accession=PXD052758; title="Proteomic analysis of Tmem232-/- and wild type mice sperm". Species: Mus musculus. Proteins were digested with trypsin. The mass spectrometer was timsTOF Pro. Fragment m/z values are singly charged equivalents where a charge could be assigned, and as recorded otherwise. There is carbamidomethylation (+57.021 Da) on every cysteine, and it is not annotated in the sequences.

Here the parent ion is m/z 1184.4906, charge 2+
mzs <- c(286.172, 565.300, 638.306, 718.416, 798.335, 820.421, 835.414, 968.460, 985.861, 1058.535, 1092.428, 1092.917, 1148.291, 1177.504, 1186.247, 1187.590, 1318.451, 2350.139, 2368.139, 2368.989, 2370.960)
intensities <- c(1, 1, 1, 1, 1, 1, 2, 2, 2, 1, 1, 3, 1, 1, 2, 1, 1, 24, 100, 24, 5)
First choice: LATIFCQAFDDCNCMESSAK (toss-up)
Neutral mass: 2366.967 Da
What each peak is: 286.172 = b3, 1092.428 = y18++